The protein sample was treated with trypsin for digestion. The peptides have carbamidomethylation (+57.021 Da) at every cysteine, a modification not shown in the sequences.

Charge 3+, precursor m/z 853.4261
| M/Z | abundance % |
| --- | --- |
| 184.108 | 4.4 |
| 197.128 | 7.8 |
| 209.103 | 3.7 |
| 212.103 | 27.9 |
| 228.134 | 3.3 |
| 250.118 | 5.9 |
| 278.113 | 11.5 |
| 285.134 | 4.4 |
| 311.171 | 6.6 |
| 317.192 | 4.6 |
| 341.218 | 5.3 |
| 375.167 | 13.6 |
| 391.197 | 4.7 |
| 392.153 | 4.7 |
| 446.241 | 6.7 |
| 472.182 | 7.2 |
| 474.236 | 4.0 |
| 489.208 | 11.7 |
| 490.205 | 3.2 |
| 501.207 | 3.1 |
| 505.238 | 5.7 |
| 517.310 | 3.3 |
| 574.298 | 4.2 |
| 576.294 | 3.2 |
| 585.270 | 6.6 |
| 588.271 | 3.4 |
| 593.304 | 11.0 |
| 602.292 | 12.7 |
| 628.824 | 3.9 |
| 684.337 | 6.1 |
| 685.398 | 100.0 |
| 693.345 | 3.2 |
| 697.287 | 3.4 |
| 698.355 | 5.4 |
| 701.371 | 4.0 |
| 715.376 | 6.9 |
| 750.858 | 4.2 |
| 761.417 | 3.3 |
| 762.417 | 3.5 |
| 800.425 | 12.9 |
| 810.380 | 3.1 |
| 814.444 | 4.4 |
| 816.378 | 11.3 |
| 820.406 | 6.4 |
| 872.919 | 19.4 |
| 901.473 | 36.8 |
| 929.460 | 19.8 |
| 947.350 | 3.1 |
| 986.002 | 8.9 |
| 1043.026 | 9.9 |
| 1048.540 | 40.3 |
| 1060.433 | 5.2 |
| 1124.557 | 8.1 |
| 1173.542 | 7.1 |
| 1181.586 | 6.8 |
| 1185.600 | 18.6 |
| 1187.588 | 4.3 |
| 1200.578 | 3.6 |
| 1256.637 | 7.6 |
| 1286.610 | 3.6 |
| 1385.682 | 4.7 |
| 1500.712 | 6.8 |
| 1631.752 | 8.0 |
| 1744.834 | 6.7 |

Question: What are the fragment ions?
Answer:
317.19: y3+ +AAR
517.31: y5+ +SI
685.40: y7+ +PA
800.43: y8+ +D
901.47: y9+ +T
1048.54: y10+ +F
1185.60: y11+ +H
593.30: y11++
1256.64: y12+ +A
628.82: y12++
1385.68: y13+ +E
693.35: y13++
1500.71: y14+ +D
750.86: y14++
1631.75: y15+ +M
816.38: y15++
1744.83: y16+ +I
872.92: y16++
929.46: y17++ +I
986.00: y18++ +L
1043.03: y19++ +N
1124.56: y20++ +Y
1181.59: y21++ +N
197.13: b2+ +VP
311.17: b3+ +N
474.24: b4+ +Y
588.27: b5+ +N
814.44: b7+ +LI
684.34: b6-NH3+
820.41: b14-H2O++
446.24: a4+
184.11: int. PN-CO
209.10: int. AH
212.10: int. PN
228.13: int. NL
250.12: int. NY-CO
278.11: int. NY
285.13: int. HF
341.22: int. NLI
375.17: int. PNY
391.20: int. YNL
392.15: int. NYN
489.21: int. PNYN
501.21: int. HFTD
505.24: int. NYNL
602.29: int. PNYNL
715.38: int. PNYNLI

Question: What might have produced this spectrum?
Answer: VPNYNLIIMDEAHFTDPASIAAR
Est. probability: 0.99
Next best: none found

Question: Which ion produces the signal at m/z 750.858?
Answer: The peak at m/z 750.858 is the ion y14++, which here means the last 14 residues (DEAHFTDPASIAAR), charge 2+.

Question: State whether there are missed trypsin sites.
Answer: Missed cleavages: none.

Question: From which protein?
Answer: Genome polyprotein (A0A1S6Q9R3, Dengue virus), residues 1750 to 1772; number of other genes with the same peptide: 287.

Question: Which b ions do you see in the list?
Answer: b2, b3, b4, b5 and b7.